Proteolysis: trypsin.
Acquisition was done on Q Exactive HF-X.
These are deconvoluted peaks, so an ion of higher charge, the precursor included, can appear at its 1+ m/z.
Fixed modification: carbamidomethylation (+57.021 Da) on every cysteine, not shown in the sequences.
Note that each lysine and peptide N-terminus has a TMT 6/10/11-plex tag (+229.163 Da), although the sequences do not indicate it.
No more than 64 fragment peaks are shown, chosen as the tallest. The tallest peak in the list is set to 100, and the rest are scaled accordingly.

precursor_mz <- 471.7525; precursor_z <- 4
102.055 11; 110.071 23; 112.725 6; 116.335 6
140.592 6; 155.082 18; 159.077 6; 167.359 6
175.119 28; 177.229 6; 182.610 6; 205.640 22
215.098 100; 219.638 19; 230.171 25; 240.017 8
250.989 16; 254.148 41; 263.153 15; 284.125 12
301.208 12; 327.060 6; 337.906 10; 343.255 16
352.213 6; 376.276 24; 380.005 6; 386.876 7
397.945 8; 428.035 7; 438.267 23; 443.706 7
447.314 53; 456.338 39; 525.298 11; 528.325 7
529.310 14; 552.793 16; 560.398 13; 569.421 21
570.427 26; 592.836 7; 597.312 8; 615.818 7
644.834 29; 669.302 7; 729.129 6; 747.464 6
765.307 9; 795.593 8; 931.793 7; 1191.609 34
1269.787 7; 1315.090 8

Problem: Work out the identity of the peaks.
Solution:
175.119 → y1 +R
529.310 → y5
552.793 → y11++
1191.609 → y12 +S
644.834 → y13++ +P
301.208 → b1 +A
438.267 → b2 +H
219.638 → b2++
525.298 → b3 +S
263.153 → b3++
254.148 → b3-H2O++
110.071 → immonium H
230.171 → intact tag

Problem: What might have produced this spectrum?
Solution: AHSAPSSGTSSRPGSIR
Probability: 0.99
Competing matches: none close

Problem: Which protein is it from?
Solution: Kinesin-like protein KIFC3 (KIFC3, Q9BVG8), residues 803 to 819.

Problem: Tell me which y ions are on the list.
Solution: y1, y5, y11, y12 and y13.

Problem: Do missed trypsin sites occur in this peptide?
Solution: It has none.